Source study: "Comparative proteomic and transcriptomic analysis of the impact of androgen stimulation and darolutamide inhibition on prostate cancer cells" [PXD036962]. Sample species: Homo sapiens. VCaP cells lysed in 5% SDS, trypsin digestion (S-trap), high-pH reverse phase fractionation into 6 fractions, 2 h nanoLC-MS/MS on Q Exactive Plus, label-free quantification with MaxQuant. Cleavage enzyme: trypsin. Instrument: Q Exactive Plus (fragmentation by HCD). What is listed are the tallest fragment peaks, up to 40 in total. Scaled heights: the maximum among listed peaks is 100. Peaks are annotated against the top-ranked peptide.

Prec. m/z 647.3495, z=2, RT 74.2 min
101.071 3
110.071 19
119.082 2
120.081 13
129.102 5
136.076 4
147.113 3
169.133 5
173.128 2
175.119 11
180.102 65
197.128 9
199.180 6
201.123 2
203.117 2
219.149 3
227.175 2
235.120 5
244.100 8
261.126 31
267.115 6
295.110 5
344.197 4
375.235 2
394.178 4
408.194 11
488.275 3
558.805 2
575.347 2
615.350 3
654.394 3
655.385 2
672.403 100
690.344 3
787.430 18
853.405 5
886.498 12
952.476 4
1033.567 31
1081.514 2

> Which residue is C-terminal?
R = arginine.

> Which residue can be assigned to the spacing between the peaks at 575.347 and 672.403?
Delta = 97.056; match: proline (P) (residue mass 97.053).

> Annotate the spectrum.
175.12  y_1 +R
375.24  y_3 +TV
575.35  y_5 +SL
672.40  y_6 +P
787.43  y_7 +D
886.50  y_8 +V
1033.57  y_9 +F
261.13  b_2 +IM(ox)
408.19  b_3 +F
654.39  y_6-H2O
197.13  b_2-CH4SO
344.20  b_3-CH4SO
615.35  precursor-CH4SO^2
173.13  SL-CO internal
201.12  SL internal
267.12  M(ox)F-CO internal
295.11  M(ox)F internal
394.18  M(ox)FV internal
120.08  imm F

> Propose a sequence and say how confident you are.
IM(ox)FVDPSLTVR
Match probability: 99%

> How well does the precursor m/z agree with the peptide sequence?
The m/z calculates to 647.3472, so the error is +3.5 ppm.

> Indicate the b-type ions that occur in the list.
b2 and b3.

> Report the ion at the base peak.
The peak at m/z 672.403 is assigned to y_6, which represents the last 6 residues (PSLTVR), charge 1+.

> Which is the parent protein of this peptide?
Anterior gradient protein 2 homolog (AGR2, O95994), residues 128 to 138; number of other genes with the same peptide: 1.